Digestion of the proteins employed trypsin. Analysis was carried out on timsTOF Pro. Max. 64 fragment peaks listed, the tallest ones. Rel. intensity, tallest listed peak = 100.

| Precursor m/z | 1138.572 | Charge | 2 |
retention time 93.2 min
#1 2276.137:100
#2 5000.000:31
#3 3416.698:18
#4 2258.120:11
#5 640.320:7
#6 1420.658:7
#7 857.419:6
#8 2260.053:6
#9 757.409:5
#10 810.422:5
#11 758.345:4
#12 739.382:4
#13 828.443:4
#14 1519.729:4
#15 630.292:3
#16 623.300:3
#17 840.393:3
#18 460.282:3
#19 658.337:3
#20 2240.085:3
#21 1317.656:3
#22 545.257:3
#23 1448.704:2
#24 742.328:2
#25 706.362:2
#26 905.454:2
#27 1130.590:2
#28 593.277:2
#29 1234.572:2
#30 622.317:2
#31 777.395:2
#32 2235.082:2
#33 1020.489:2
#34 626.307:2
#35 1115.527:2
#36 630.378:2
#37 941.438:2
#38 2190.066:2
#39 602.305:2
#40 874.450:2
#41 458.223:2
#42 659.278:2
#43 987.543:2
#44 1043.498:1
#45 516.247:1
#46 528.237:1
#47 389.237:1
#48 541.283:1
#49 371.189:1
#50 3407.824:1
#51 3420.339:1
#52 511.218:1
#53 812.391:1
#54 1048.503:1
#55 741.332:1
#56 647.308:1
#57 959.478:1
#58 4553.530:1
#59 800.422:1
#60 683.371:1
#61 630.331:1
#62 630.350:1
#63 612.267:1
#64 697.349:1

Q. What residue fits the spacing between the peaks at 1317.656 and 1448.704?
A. The gap is 131.048, which matches methionine (M), residue mass 131.040.

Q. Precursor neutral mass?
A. It is 2275.129 Da, since (m/z − 1.00728) × 2 gives that value.

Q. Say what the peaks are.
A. 389.237 [y3+ +ELK], 460.282 [y4+ +A], 630.378 [y6+ +AV], 874.450 [y8+ +DE], 987.543 [y9+ +L], 1317.656 [y12+ +QSD], 1448.704 [y13+ +M], 1519.729 [y14+ +A], 371.189 [b3+ +QLE], 458.223 [b4+ +S], 545.257 [b5+ +S], 658.337 [b6+ +I], 757.409 [b7+ +V], 828.443 [b8+ +A], 959.478 [b9+ +M], 857.419 [y8-NH3+], 528.237 [b5-NH3+], 640.320 [b6-H2O+], 810.422 [b8-H2O+], 2276.137 [p+]

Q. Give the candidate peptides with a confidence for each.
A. QLESSIVAMQSDLDEAVAELK (confidence 0.99)

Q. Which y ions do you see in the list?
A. y3, y4, y6, y8, y9, y12, y13 and y14.

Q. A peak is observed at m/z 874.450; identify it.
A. m/z 874.450 = y8+; the last 8 residues (DEAVAELK), charge 1+.